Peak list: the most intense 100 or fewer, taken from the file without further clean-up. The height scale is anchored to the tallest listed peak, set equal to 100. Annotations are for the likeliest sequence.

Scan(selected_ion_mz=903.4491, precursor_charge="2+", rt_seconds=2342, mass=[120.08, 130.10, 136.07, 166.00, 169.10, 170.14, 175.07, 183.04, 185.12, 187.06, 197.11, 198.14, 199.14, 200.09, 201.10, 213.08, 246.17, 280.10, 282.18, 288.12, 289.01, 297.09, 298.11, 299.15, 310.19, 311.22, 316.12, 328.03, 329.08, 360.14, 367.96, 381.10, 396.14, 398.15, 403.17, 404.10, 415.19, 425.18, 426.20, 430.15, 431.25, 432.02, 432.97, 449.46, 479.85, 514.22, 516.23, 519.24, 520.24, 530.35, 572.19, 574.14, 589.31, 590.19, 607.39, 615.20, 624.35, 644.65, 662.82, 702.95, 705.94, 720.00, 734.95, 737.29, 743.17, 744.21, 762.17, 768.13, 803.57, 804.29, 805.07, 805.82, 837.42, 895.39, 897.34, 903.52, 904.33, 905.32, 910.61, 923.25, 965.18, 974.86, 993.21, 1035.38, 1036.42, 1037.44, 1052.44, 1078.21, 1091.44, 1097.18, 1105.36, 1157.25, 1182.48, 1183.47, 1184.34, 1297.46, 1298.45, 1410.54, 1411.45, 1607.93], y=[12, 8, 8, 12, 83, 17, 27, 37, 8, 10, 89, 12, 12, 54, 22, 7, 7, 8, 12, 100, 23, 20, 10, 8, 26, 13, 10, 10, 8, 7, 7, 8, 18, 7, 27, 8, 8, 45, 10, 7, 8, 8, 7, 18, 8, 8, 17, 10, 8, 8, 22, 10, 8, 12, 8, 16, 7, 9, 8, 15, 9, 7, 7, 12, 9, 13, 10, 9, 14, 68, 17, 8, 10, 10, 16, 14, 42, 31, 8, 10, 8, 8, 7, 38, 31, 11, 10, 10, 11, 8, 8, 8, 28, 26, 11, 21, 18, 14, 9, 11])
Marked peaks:
175.07: y1
288.12: y2
403.17: y3
516.23: y4
615.20: y5
744.21: y6
1035.38: y8
1182.48: y9
1297.46: y10
1410.54: y11
705.94: y11²⁺
804.29: y13²⁺
200.09: b2
297.09: b3
396.14: b4
624.35: b6
183.04: b2-NH3
280.10: b3-NH3
607.39: b6-NH3
120.08: immonium F
404.10: y3 isotope
1036.42: y8 isotope
1183.47: y9 isotope
1298.45: y10 isotope
1411.45: y11 isotope
Suggested sequence: AQPVIDFMC[+57.0215]EVLDIR (prob. 99%)
Formula: C79H128N20O24S2
Share of listed intensity explained: 38%
Bonds covered: 12 of 14
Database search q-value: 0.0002
Protein: Protein argonaute-1 (AGO1, Q32KD4)
Order taken from the database: A1-Q2, M8-C9

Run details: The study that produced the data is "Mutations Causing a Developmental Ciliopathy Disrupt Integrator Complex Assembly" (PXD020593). The study covers Drosophila melanogaster and Homo sapiens. Experimental condition: strain: S2. The proteins had been digested by trypsin. Instrument | Orbitrap Fusion. Fragment m/z values are accurate only to about 0.5.